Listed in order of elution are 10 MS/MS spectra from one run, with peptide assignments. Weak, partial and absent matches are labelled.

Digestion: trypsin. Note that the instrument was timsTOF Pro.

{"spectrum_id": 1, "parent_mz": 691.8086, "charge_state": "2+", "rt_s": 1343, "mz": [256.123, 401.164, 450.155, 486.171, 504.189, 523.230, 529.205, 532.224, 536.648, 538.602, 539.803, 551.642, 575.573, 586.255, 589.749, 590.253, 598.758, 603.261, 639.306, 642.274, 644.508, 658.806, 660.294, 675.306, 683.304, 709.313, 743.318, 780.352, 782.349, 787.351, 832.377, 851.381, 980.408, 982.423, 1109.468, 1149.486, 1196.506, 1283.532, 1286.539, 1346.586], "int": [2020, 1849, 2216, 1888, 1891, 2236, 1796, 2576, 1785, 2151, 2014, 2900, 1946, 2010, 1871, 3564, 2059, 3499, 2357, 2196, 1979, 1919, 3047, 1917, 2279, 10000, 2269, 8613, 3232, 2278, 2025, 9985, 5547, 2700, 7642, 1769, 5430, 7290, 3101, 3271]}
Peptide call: VSSEEAAWSSN(deam)SK (90%)
Intensity explained: 56%; Observed mass: 1381.603 Da; Residues the ladder does not order: S9-N11, S12-K13
Annotation: 401.164 int(EEAA), 523.230 y5, 532.224 b5, 589.749 y11-H2O(2+), 590.253 y11-NH3(2+), 598.758 y11(2+), 603.261 b6, 642.274 y12(2+), 683.304 precursor-NH3(2+), 709.313 y6, 780.352 y7, 851.381 y8, 1109.468 y10, 1149.486 b11, 1196.506 y11, 1283.532 y12

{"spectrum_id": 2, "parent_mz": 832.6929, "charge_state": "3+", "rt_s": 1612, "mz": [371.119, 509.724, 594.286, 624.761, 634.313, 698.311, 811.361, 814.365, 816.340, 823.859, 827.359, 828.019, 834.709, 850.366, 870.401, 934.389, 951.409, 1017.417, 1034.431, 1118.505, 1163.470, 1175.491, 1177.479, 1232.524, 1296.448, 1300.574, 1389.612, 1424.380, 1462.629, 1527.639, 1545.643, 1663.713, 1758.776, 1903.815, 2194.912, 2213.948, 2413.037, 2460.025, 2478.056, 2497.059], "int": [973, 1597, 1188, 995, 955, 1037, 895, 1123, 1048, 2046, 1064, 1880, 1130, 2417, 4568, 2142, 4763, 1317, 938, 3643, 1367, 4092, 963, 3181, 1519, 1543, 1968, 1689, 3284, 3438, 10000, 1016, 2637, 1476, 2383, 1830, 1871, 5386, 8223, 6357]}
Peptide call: TYNTNQQTPDSAGTM(ox)TAM(diox)MTGVK (25%); else TYNTNQQTPDSAGTM(ox)TAMM(diox)TGVK (15%); else other (60%)
Observed mass: 2495.057 Da
Annotation under the best match: 698.311 y6, 811.361 precursor-CH4SO(3+), 823.859 y16(2+), 850.366 b7, 870.401 y8, 934.389 b8-NH3, 951.409 b8, 1017.417 y9, 1118.505 y10, 1163.470 b10, 1175.491 y11, 1232.524 b11-H2O, 1462.629 b14-NH3, 1527.639 y15-H2O, 1545.643 y15, 1663.713 b16-CH4SO, 2213.948 y21-H2O

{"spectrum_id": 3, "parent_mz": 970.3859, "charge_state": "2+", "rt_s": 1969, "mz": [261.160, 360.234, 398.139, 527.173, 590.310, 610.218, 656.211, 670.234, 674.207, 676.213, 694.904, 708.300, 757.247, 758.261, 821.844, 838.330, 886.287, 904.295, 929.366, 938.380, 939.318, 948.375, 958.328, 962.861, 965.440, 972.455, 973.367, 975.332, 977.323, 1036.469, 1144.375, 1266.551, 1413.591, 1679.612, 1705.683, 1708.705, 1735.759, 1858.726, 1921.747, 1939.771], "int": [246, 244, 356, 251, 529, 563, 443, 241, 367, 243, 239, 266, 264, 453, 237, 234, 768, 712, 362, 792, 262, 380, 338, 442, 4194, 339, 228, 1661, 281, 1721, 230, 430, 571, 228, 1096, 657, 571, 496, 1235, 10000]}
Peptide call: SMYEM(diox)TEAPMM(ox)TEVNK (30%); else SM(diox)YEMTEAPM(ox)MTEVNK (5%); else SM(diox)YEMTEAPMM(ox)TEVNK (5%); else other (60%)
Observed mass: 1938.757 Da
Annotation under the best match: 590.310 y5, 674.207 b5, 757.247 b6-H2O, 886.287 b7-H2O, 904.295 b7, 938.380 precursor-CH4SO(2+), 965.440 y8, 975.332 b8, 1036.469 y9, 1266.551 y11, 1679.612 b14

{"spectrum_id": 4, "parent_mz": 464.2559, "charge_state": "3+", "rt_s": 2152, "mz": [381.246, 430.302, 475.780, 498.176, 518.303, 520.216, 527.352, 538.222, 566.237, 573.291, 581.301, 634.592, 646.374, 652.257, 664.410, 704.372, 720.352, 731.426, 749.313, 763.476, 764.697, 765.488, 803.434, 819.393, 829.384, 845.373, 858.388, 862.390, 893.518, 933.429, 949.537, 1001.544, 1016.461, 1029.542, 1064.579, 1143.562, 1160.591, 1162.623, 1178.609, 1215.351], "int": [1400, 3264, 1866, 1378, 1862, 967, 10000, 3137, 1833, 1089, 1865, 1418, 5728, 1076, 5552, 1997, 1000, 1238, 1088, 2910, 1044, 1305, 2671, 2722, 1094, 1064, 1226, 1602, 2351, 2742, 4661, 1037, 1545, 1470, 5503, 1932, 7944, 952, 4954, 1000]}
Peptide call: VLNN(deam)GEVHPLAVK (90%); else VLN(deam)NGEVHPLAVK (10%)
Intensity explained: 49%; Observed mass: 1389.746 Da; Residues the ladder does not order: V1-L2, G5-E6, L10-A11, V12-K13
Annotation under the best match: 381.246 int(PLAV), 430.302 y4, 527.352 y5, 573.291 b11(2+), 581.301 y11-NH3(2+), 664.410 y6, 763.476 y7, 949.537 y9, 1064.579 y10, 1160.591 y11-H2O, 1178.609 y11

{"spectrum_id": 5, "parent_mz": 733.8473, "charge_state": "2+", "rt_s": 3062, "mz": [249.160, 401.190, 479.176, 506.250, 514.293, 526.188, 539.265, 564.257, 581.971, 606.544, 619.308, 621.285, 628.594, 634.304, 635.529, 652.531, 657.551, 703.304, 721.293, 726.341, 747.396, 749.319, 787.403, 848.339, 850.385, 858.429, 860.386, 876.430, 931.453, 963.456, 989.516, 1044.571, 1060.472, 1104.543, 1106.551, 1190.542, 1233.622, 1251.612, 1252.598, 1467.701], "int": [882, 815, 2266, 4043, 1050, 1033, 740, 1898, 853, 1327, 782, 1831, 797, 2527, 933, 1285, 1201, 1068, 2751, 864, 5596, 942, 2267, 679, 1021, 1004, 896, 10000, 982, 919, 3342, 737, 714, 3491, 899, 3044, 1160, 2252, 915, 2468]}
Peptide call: IYEEGSWSPEIR with an M+1 precursor (65%); else other (35%)
Observed mass: 1465.680 Da (M+1 peak)
Annotation: 249.160 a2, 514.293 y4, 787.403 y6, 931.453 y8

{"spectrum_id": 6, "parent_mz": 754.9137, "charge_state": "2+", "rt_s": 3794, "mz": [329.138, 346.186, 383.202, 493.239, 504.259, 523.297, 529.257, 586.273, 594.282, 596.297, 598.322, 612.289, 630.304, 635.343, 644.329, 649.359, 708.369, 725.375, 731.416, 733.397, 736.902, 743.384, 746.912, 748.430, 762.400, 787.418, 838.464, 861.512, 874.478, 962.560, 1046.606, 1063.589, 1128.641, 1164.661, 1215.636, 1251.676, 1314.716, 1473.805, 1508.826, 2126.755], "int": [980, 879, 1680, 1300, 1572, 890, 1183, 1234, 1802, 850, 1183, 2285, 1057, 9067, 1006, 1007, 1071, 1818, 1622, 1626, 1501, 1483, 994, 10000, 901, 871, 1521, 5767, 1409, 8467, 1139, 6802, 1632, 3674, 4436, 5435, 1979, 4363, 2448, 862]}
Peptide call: SAVSTTTILPSYIR (90%)
Intensity explained: 59%; Observed mass: 1507.813 Da; Peptide ends: one end was not made by the enzyme; Residues the ladder does not order: S1-V3, P10-R14
Annotation: 523.297 y9-H2O(2+), 529.257 b6-H2O, 630.304 b7-H2O, 635.343 y5, 731.416 y6-NH3, 743.384 b8-H2O, 748.430 y6, 861.512 y7, 874.478 b9, 962.560 y8, 1063.589 y9, 1164.661 y10, 1251.676 y11, 1508.826 precursor

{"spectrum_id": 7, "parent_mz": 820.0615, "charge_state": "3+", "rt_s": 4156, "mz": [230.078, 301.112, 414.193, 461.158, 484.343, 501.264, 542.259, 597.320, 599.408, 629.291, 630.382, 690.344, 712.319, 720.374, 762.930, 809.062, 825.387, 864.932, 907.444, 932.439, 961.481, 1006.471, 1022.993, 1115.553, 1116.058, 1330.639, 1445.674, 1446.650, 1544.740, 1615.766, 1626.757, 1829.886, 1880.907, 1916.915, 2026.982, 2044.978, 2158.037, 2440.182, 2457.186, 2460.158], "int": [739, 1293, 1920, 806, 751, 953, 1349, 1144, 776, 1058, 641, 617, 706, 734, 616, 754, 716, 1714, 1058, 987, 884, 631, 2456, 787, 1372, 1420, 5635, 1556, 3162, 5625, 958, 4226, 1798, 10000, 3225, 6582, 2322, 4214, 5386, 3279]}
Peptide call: NDALQSTLAVN(deam)GQTFHYYSLSK (98%)
Intensity explained: 64%; Observed mass: 2457.163 Da; Residues the ladder does not order: N1-D2, G12-Y17, Y18-K22
Annotation: 230.078 b2, 301.112 b3, 414.193 b4, 542.259 b5, 597.320 y5, 629.291 b6, 712.319 b7-H2O, 864.932 y15(2+), 1022.993 y18(2+), 1330.639 y11, 1445.674 y12, 1544.740 y13, 1615.766 y14, 1829.886 y16, 1916.915 y17, 2026.982 y18-H2O, 2044.978 y18, 2158.037 y19

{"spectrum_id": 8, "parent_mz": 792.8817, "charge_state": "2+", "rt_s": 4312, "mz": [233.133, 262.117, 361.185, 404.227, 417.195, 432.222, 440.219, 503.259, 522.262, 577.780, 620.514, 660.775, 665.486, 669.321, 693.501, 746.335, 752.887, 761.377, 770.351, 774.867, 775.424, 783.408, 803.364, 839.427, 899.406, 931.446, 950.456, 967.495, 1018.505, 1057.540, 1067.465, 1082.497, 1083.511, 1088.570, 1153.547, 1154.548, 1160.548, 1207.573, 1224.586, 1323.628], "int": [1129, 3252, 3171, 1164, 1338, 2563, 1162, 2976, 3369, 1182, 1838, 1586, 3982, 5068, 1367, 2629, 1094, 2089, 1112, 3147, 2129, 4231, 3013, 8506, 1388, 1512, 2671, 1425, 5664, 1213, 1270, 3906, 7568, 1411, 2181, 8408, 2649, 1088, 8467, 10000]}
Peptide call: FNVAAN(deam)QGLFDLM(ox)K (98%)
Intensity explained: 41%; Observed mass: 1583.749 Da; Residues the ladder does not order: F1-N2, D11-K14
Annotation: 262.117 b2, 361.185 b3, 404.227 a4, 432.222 b4, 503.259 b5, 522.262 y4, 669.321 y5, 746.335 b7, 803.364 b8, 839.427 y7, 950.456 y8-NH3, 967.495 y8, 1153.547 y10, 1224.586 y11

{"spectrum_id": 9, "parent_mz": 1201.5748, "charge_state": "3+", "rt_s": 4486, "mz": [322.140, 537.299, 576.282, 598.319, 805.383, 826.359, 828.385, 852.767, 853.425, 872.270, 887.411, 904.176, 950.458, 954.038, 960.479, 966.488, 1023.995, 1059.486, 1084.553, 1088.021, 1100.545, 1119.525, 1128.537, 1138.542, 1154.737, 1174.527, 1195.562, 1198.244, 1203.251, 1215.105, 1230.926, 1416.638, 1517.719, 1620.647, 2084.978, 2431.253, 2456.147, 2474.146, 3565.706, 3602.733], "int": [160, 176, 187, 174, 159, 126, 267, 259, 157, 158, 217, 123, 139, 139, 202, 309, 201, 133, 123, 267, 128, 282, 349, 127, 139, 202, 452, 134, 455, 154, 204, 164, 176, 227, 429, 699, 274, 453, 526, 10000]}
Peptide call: GDFRNNVNEQPGSASVVQSVSTSLN(deam)GLGYSGIGYK (45%); else other (55%)
Observed mass: 3601.703 Da
Annotation: 537.299 y5, 828.385 b16-NH3(2+), 950.458 b18(2+), 1128.537 b22-H2O(2+), 1174.527 b10, 1195.562 precursor-H2O(3+), 1215.105 y25(2+), 1517.719 y15, 2456.147 b24-H2O, 2474.146 b24

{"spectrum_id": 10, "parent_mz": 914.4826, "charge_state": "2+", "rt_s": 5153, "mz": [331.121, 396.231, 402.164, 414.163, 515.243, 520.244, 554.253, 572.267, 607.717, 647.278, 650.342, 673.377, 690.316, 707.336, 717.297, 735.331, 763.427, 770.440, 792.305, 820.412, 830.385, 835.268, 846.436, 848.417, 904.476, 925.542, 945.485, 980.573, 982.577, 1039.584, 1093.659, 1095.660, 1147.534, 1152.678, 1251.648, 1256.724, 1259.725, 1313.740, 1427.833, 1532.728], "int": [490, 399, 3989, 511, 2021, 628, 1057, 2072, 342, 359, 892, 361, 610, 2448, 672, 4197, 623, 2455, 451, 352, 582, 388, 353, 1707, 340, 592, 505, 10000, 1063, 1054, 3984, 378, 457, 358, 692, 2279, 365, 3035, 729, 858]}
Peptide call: (cam)-SADALGYIPLPENVIAK (75%); else other (25%)
Observed mass: 1826.951 Da
Annotation: 331.121 b3, 402.164 b4, 515.243 b5, 554.253 b6-H2O, 572.267 b6, 673.377 y6, 707.336 a7, 735.331 b7, 770.440 y7, 848.417 b8, 945.485 b9, 980.573 y9, 1093.659 y10, 1256.724 y11, 1313.740 y12